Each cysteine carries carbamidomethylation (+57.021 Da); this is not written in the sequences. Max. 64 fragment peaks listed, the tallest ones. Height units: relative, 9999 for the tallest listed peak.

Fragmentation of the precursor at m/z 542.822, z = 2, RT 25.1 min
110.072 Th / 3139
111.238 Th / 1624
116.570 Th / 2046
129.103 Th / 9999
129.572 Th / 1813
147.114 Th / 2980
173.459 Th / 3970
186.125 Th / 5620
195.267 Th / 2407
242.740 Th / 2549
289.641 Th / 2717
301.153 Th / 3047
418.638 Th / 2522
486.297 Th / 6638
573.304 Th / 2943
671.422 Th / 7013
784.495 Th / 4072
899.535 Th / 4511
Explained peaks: 147.114 -> y(1); 486.297 -> y(4); 671.422 -> y(6); 784.495 -> y(7); 899.535 -> y(8); 186.125 -> b(2); 301.153 -> b(3); 129.103 -> y(1)-H2O
Match: GKDIGKPIEK
Confidence: 90%
Elemental formula: C48H85N13O15 | Calculated mass: 1083.6288 Da | Cleavages seen: 5 of 9 | Order not fixed by the main ion series: G1-K2, G5-K6, P7-E9

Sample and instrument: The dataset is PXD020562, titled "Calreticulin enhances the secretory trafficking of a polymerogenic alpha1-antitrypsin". Derived from Homo sapiens. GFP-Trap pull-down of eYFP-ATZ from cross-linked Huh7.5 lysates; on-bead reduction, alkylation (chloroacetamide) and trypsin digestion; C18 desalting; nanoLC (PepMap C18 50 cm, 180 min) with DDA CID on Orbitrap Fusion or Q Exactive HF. Conditions of this sample: strain: Huh7.5; material: hepatoma cells; treatment: transfected with eYFP-ATZ; extract: GFP-Trap pull-down of eYFP-ATZ. Digest: trypsin. How were the ions fragmented? By HCD.